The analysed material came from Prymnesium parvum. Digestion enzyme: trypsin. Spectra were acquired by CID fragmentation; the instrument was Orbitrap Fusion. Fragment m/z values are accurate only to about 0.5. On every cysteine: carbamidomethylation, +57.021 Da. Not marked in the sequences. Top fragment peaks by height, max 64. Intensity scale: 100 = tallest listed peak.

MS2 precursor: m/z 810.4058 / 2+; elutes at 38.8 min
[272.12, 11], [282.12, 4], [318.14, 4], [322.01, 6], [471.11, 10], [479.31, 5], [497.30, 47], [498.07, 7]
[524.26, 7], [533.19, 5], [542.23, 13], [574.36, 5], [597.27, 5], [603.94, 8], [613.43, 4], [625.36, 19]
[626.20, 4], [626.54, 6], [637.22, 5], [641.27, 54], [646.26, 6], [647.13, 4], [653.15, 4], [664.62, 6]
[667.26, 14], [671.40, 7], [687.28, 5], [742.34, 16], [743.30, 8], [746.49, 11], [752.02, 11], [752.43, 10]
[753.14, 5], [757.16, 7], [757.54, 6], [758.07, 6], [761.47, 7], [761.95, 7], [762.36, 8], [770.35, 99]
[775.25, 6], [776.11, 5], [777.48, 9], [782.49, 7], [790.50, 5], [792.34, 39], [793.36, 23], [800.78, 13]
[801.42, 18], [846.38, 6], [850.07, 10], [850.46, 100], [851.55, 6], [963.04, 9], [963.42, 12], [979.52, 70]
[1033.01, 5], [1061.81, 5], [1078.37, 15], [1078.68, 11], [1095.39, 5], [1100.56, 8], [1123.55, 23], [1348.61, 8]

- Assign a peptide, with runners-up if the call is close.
  GAAAAEAVEPQQPQPR
Match confidence: 0.99

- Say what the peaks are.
  y2 = 272.12 | b6 = 471.11 | y4-H2O = 479.31 | y4 = 497.30 | b7-H2O = 524.26 | b7 = 542.23 | y5 = 625.36 | y5 isotope = 626.20 | b8 = 641.27 | a9 = 742.34 | y14 2+ = 746.49 | b9-H2O = 752.43 | b9 = 770.35 | p-H2O 2+ = 801.42 | y7 = 850.46 | y7 isotope = 851.55 | y8 = 979.52 | y9 = 1078.68 | b12 = 1123.55 | b14 = 1348.61

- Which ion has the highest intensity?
  The ion y7 gives the peak at m/z 850.46; it corresponds to the last 7 residues (PQQPQPR), charge 1+.

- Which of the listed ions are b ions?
  b6, b7, b8, b9, b12 and b14.